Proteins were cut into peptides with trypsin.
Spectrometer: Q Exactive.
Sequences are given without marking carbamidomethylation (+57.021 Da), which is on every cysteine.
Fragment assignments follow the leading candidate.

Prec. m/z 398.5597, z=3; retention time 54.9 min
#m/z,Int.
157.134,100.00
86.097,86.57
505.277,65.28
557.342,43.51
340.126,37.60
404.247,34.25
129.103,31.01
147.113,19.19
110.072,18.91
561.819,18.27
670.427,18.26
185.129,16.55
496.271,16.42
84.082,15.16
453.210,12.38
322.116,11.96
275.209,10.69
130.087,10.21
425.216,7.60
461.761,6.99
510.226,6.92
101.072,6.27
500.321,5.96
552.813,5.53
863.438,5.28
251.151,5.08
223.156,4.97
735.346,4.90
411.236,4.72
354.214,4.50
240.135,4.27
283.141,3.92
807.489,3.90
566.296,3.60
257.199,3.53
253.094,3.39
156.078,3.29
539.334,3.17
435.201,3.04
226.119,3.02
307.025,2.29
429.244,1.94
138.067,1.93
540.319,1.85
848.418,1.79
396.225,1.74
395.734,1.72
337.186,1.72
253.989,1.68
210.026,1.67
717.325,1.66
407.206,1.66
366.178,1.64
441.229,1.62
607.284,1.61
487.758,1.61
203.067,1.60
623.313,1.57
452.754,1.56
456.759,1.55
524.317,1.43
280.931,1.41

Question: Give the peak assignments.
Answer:
84.082 → immonium K-NH3
86.097 → immonium L/I
101.072 → immonium Q
110.072 → immonium H
129.103 → y1-H2O
130.087 → y1-NH3
147.113 → y1
157.134 → a2
185.129 → b2
203.067 → int. SD
223.156 → int. HI-CO
226.119 → int. PQ
251.151 → int. HI
253.094 → int. DH
257.199 → y2-H2O
275.209 → y2
283.141 → int. GPQ
322.116 → int. SDH-H2O
337.186 → y9³⁺
340.126 → int. SDH
354.214 → int. PQK
366.178 → int. DHI
395.734 → y7-NH3²⁺
396.225 → int. IGPQ
404.247 → y7²⁺
411.236 → int. GPQK
452.754 → y8-H2O²⁺
453.210 → int. LSDH
461.761 → y8²⁺
496.271 → y9-H2O²⁺
500.321 → y4
505.277 → y9²⁺
540.319 → y5-NH3
552.813 → y10-H2O²⁺
557.342 → y5
561.819 → y10²⁺
670.427 → y6
807.489 → y7

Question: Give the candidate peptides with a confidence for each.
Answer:
1) ALSDHIGPQKK 99%